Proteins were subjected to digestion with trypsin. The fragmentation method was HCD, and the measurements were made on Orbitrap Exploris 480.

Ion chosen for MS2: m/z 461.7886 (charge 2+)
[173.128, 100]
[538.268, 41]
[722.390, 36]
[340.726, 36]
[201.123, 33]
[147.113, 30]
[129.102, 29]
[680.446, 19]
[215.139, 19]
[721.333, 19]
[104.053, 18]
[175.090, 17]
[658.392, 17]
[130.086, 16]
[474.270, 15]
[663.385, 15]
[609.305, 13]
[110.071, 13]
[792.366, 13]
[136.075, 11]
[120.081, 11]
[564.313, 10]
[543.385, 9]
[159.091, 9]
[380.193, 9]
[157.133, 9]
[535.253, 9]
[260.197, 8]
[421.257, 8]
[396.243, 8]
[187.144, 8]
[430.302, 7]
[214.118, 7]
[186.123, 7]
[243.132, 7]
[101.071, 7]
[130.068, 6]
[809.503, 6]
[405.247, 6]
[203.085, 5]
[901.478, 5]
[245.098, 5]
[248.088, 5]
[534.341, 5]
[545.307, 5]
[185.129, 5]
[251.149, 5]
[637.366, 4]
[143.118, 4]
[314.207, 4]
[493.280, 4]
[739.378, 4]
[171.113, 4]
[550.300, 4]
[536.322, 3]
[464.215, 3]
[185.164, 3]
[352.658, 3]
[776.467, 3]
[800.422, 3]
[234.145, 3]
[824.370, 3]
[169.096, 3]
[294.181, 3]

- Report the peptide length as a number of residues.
  The peptide is 8 residues long.

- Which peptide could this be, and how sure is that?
  LEHLAVLK
Conf.: 99%
Not ruled out: none

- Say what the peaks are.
  110.071 -> Imm-H, 129.102 -> y1-H2O, 130.086 -> y1-NH3, 147.113 -> y1, 215.139 -> a2, 243.132 -> b2, 260.197 -> y2, 340.726 -> y6²⁺, 380.193 -> b3, 396.243 -> y7-H2O²⁺, 405.247 -> y7²⁺, 421.257 -> HLAV internal, 430.302 -> y4, 493.280 -> b4, 536.322 -> a5, 543.385 -> y5, 564.313 -> b5, 663.385 -> b6, 680.446 -> y6, 776.467 -> b7

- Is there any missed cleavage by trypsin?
  None present.

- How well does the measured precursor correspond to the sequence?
  Compared with the calculated m/z (461.7897), the error amounts to -2.3 ppm.